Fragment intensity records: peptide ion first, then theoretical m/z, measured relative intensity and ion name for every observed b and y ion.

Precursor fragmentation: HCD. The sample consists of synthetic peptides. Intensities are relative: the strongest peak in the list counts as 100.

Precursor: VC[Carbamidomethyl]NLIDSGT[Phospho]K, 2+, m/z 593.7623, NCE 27
147.113 4 y1
260.106 72 b2
374.149 30 b3
385.148 2 y3
472.180 18 y4
487.233 26 b4
544.228 32 y9++
587.207 37 y5
600.317 6 b5
700.291 54 y6
813.375 26 y7
927.418 100 y8
1087.449 17 y9

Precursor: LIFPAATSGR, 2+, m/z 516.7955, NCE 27
227.175 53 b2
319.172 1 y3
330.177 63 y7++
374.244 8 b3
403.711 81 y8++
420.220 6 y4
491.257 9 y5
562.294 16 y6
659.347 100 y7
806.416 47 y8
919.500 2 y9

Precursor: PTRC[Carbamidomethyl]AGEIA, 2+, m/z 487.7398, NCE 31
199.108 1 b2
203.139 9 y2
322.153 4 b6++
355.209 2 b3
386.674 38 b7++
443.216 4 b8++
586.277 4 b5
643.298 10 b6
772.341 100 b7
776.372 2 y7
877.420 5 y8
885.425 4 b8

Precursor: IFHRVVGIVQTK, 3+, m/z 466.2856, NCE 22
147.113 2 y1
248.160 2 y2
261.160 9 b2
277.664 2 b4++
327.198 8 b5++
376.732 15 b6++
398.219 2 b3
405.243 3 b7++
461.785 3 b8++
475.287 6 y4
500.319 8 y9++
511.319 2 b9++
568.849 100 y10++
575.348 2 b10++
588.372 2 y5
642.383 51 y11++
645.393 16 y6
653.388 3 b5
744.461 3 y7

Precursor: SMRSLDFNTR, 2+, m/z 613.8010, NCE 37
175.119 46 y1
219.080 13 b2
276.167 8 y2
345.666 3 b6++
375.181 16 b3
390.210 6 y3
462.213 6 b4
504.765 4 y8++
537.278 90 y4
575.297 8 b5
652.305 25 y5
690.324 100 b6
765.389 19 y6
837.392 16 b7
852.421 49 y7
951.435 18 b8
1052.483 5 b9

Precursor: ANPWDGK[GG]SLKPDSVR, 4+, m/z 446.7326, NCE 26
175.119 1 y1
186.087 13 b2
287.153 2 y5++
351.201 2 y6++
361.219 2 y3
381.888 1 y9+++
400.895 1 y10+++
439.237 2 y11+++
451.259 10 y8++
501.263 2 y12+++
533.614 100 y13+++
571.629 1 y14+++
572.328 2 y9++
573.299 15 y5
600.838 4 y10++
658.352 16 y11++
701.394 2 y6
751.392 13 y12++